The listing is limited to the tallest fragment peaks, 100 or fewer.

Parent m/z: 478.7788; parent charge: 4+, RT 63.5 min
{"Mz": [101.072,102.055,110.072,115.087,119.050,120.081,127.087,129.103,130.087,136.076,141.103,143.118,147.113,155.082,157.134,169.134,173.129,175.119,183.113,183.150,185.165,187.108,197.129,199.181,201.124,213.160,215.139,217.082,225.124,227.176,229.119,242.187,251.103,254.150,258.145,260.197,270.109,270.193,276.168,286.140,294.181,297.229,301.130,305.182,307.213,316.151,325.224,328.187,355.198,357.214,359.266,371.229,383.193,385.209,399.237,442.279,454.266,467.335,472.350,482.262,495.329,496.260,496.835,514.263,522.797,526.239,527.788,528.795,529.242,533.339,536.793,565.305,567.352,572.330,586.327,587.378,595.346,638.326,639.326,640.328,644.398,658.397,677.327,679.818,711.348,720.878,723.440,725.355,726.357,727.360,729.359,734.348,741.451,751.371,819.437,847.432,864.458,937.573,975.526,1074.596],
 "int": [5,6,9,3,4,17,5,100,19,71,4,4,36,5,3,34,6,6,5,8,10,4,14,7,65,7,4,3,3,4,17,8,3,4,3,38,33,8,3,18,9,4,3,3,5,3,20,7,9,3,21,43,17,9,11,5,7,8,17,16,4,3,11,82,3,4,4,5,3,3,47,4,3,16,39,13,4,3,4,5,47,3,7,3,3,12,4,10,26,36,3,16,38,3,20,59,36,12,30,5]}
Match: RIEDYGLKPVPGDLVLK (near certain)
Formula: C88H146N22O25
Calculated mass: 1911.0829 Da
Cleavages seen: 15 of 16
Source protein: Pseudouridylate synthase 7 homolog (PUS7, Q96PZ0)
Taxon: Homo sapiens
Measured neutral mass: 1911.086 Da
Fragment matches: 102.055 -> immonium E, 127.087 -> b2-NH3²⁺, 129.103 -> y1-H2O, 130.087 -> y1-NH3, 136.076 -> immonium Y, 147.113 -> y1, 155.082 -> PG internal, 169.134 -> PV-CO internal, 185.165 -> LV-CO internal, 197.129 -> PV internal, 201.124 -> DL-CO internal, 213.160 -> LV internal, 229.119 -> DL internal, 242.187 -> y2-H2O, 254.150 -> VPG internal, 260.197 -> y2, 270.109 -> PGD internal, 270.193 -> b2, 286.140 -> GDL internal, 294.181 -> PVP internal, 325.224 -> KPV internal, 328.187 -> DLV internal, 359.266 -> y3, 371.229 -> y7²⁺, 383.193 -> PGDL internal, 385.209 -> GDLV internal, 399.237 -> b3, 472.350 -> y4, 482.262 -> PGDLV internal, 514.263 -> b4, 527.788 -> b9-H2O²⁺, 533.339 -> y10²⁺, 536.793 -> b9²⁺, 586.327 -> b10²⁺, 587.378 -> y5, 595.346 -> PGDLVL internal, 644.398 -> y6, 677.327 -> b5, 720.878 -> b13²⁺, 723.440 -> y7-H2O, 734.348 -> b6, 741.451 -> y7, 819.437 -> a7, 847.432 -> b7, 937.573 -> y9, 975.526 -> b8

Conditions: In terms of species, the sample is from Homo sapiens. Proteolytic enzyme: trypsin. Fragment ions were generated by HCD.